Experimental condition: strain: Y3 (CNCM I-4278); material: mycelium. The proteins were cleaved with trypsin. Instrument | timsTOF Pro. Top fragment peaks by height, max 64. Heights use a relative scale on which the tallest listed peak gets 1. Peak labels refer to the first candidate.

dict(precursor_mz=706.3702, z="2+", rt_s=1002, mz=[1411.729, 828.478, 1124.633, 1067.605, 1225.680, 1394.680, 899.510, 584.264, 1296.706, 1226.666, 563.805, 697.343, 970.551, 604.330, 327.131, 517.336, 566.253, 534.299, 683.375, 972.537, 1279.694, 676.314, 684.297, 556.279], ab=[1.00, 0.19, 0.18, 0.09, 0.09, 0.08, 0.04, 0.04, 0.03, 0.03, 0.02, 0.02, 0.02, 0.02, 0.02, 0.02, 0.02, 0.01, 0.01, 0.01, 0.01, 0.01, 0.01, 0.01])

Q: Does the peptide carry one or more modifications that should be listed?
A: No modifications to list.

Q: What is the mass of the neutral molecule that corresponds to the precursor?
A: Applying (m/z − 1.00728) × 2 yields 1410.726 Da.

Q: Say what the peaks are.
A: 517.336 (y4) | 828.478 (y7 +PVD) | 899.510 (y8 +A) | 970.551 (y9 +A) | 1067.605 (y10 +P) | 534.299 (y10++) | 1124.633 (y11 +G) | 1225.680 (y12 +T) | 1296.706 (y13 +A) | 584.264 (b7) | 604.330 (y12-H2O++) | 1279.694 (y13-NH3) | 327.131 (b4-H2O) | 566.253 (b7-H2O) | 1411.729 (precursor)

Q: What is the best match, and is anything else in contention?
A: DATGPAAPVDELKK
Confidence in the match: 99%
Alternatives: none found

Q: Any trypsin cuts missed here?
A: Yes; the enzyme missed 1, after K13.